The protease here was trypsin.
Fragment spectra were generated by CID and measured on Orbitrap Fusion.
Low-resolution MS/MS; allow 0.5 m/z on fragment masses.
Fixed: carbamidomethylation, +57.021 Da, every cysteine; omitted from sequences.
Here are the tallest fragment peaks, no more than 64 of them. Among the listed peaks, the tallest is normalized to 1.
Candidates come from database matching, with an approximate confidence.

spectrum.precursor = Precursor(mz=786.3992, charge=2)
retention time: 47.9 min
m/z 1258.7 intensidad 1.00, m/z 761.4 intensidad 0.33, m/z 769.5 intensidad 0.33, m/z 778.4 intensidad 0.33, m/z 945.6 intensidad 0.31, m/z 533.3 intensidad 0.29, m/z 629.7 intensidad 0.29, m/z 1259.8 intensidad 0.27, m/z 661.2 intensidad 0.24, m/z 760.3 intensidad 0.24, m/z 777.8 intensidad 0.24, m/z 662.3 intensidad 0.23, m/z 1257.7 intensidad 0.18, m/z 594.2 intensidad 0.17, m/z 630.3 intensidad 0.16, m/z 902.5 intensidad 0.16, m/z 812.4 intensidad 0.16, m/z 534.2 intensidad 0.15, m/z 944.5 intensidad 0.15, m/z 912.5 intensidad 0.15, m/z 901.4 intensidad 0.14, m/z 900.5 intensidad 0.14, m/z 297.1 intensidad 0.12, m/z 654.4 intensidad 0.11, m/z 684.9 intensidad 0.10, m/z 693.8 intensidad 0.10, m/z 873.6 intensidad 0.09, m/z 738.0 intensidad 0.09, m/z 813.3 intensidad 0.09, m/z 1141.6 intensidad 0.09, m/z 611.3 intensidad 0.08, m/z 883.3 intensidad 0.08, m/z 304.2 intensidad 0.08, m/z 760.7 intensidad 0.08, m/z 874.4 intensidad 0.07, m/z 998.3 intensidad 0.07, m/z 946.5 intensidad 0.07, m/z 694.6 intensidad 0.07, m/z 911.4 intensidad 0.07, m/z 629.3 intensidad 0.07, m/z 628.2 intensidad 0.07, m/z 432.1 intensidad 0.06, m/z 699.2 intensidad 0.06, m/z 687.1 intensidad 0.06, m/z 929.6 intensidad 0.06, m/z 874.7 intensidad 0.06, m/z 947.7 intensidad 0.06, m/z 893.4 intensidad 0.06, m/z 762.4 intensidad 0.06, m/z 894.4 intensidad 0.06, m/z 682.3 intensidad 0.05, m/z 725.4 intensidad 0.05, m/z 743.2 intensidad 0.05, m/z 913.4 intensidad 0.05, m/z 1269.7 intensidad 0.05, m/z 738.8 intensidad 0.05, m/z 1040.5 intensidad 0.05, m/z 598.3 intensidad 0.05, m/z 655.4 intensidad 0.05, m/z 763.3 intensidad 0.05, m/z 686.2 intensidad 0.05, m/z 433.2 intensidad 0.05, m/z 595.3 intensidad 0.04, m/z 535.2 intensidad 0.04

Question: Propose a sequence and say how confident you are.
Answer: VSQPSEAIVQTQER
Assignment confidence: very high

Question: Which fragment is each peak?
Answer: b3-H2O (297.1), y2 (304.2), y4 (533.3), b6-NH3 (611.3), b6 (628.2), y11²⁺ (629.3), y5 (661.2), b7-NH3 (682.3), y12²⁺ (693.8), y6 (760.3), b8 (812.4), b8 13C (813.3), y7 (873.6), b9-H2O (893.4), b9 (911.4), y8 (944.5), y11 (1257.7)

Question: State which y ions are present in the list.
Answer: y2, y4, y5, y6, y7, y8, y11 and y12.